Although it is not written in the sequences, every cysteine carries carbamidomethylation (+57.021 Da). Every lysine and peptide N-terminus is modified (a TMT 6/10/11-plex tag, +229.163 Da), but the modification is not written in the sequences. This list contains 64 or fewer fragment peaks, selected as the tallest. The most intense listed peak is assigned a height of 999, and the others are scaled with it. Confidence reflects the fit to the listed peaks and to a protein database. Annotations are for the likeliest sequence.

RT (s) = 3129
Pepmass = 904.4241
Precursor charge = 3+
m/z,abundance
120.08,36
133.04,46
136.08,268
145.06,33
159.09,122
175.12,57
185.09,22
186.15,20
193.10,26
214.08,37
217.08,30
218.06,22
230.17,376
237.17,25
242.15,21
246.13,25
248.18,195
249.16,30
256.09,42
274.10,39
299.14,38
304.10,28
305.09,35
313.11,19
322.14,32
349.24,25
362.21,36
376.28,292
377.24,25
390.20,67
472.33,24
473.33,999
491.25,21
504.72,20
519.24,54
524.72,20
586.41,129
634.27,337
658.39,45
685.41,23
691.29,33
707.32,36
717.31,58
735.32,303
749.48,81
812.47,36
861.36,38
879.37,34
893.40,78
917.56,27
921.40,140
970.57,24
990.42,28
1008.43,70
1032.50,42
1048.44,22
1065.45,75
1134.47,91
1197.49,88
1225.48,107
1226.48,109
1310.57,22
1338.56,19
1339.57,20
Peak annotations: 376.28 = y1 +K, 473.33 = y2 +P, 237.17 = y2(2+), 586.41 = y3 +L, 749.48 = y4 +Y, 390.20 = b1 +C, 519.24 = b2 +E, 634.27 = b3 +D, 735.32 = b4 +T, 921.40 = b5 +W, 1008.43 = b6 +S, 1065.45 = b7 +G, 1225.48 = b8 +C, 1338.56 = b9 +I, 717.31 = b4-18, 990.42 = b6-18, 362.21 = a1, 491.25 = a2, 707.32 = a4, 893.40 = a5, 1197.49 = a8, 1310.57 = a9, 145.06 = SG internal, 217.08 = DT internal, 218.06 = GC internal, 256.09 = GDT-18 internal, 274.10 = GDT internal, 304.10 = MGD internal, 305.09 = SGC internal, 322.14 = TGY internal, 133.04 = imm(C(cam)), 136.08 = imm(Y), 159.09 = imm(W), 230.17 = intact tag, 1226.48 = b8 13C, 1339.57 = b9 13C
Peptide: CEDTWSGCIMGDTGYYLPK 99%
Mods: only the fixed ones
Theoretical neutral mass: 2710.2483 Da
Precursor error: +0.8 ppm
Matched intensity: 80%
Bonds covered: 13 of 18
Measured neutral mass: 2710.250 Da

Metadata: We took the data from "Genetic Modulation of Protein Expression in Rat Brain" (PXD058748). Sample organism: Rattus norvegicus. Sample details: material: whole brain. The peptides result from digestion with trypsin. Peptides were fragmented with HCD and the spectra were recorded on Orbitrap Fusion.